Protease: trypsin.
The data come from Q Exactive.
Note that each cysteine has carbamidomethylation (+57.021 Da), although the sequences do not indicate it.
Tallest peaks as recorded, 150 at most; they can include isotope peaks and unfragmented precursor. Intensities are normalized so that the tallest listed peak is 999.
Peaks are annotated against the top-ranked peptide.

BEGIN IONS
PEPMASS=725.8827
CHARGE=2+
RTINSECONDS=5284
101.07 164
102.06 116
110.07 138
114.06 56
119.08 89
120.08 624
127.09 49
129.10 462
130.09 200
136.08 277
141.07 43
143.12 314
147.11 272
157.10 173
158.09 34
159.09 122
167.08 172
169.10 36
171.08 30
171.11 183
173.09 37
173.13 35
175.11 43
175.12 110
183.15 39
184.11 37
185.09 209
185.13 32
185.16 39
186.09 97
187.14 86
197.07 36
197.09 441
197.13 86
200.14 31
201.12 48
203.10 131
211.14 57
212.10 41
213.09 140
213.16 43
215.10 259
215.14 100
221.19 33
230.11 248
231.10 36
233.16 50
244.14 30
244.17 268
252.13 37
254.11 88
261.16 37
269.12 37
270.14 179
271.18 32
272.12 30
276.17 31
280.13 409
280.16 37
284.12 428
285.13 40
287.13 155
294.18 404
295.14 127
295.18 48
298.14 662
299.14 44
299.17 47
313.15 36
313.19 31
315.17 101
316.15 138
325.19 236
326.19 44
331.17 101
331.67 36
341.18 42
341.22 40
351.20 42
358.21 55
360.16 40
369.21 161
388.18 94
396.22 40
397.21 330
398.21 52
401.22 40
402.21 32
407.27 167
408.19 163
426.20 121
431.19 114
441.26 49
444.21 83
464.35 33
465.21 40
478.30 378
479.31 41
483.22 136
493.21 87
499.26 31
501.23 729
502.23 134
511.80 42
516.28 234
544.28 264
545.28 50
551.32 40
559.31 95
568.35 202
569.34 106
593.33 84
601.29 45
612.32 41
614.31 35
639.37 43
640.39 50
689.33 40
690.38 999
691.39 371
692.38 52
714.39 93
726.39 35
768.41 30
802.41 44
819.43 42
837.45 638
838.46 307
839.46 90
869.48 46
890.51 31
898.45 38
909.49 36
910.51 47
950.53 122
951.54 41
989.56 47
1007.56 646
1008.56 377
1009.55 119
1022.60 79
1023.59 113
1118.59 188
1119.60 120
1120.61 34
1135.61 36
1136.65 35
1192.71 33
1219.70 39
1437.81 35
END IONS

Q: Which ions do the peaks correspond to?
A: y(1) 147.11, y(2) 294.18, y(3) 407.27, y(4) 478.30, y(5) 593.33, y(6) 690.38, y(7) 837.45, y(8) 950.53, y(9) 1007.56, y(10) 1135.61, b(1) 114.06, b(2) 215.10, b(3) 316.15, b(4) 444.21, b(5) 501.23, b(6) 614.31, y(1)-H2O 129.10, y(1)-NH3 130.09, y(2)-H2O 276.17, y(7)-H2O 819.43, y(10)-NH3 1118.59, y(10)-H2O++ 559.31, b(2)-H2O 197.09, b(3)-H2O 298.14, b(4)-H2O 426.20, b(5)-H2O 483.22, internal GL-CO 143.12, internal QG-CO 158.09, internal GL 171.11, internal TT-CO 175.11, internal PD-CO 185.09, internal AL 185.13, internal QG 186.09, internal TT 203.10, internal TQ-H2O 212.10, internal PD 213.09, internal TQ 230.11, internal LF-CO 233.16, internal LF 261.16, internal TQG-H2O 269.12, internal PDA 284.12, internal TQG 287.13, internal QGL 299.17, internal FPD 360.16, internal TTQG 388.18, internal PDAL 397.21, internal FPDA 431.19, internal PDALF 544.28, immonium Q 101.07, immonium F 120.08, internal PDA iso1 285.13, y(2) iso1 295.18, internal PDAL iso1 398.21, y(4) iso1 479.31, b(5) iso1 502.23, y(6) iso1 691.39, y(6) iso2 692.38, y(7) iso1 838.46, y(7) iso2 839.46, y(8) iso1 951.54, y(9) iso1 1008.56, y(10)-NH3 iso1 1119.60, y(10)-NH3 iso2 1120.61

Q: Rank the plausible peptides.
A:
  [+42.0106]-ATTQGLFPDALFK (almost certain)

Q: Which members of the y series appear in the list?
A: y1, y2, y3, y4, y5, y6, y7, y8, y9 and y10.